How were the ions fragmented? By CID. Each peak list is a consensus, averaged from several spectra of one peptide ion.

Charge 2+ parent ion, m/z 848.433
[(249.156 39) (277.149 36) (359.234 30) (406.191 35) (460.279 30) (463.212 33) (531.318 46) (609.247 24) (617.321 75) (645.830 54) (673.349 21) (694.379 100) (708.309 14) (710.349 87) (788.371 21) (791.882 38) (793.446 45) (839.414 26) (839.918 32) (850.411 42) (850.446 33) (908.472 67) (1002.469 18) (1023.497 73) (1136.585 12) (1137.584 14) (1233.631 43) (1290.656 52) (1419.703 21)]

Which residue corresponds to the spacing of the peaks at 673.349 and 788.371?
For a gap of 115.022, the match is aspartate (D), with residue mass 115.027.

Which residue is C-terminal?
Arginine (R).

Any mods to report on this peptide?
No, there is none to report.

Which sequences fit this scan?
LYEGPLDDVYATAIR - 99%

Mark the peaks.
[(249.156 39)[a2] (277.149 36)[b2] (359.234 30)[y3] (406.191 35)[b3] (460.279 30)[y4] (463.212 33)[b4] (531.318 46)[y5] (609.247 24)[none] (617.321 75)[y11²⁺] (645.830 54)[y12²⁺] (673.349 21)[b6] (694.379 100)[y6] (708.309 14)[none] (710.349 87)[y13²⁺] (788.371 21)[b7] (791.882 38)[y14²⁺] (793.446 45)[y7] (839.414 26)[precursor-H2O²⁺] (839.918 32)[precursor-NH3²⁺] (850.411 42)[none] (850.446 33)[none] (908.472 67)[y8] (1002.469 18)[b9] (1023.497 73)[y9] (1136.585 12)[y10] (1137.584 14)[y10 isotope] (1233.631 43)[y11] (1290.656 52)[y12] (1419.703 21)[y13]]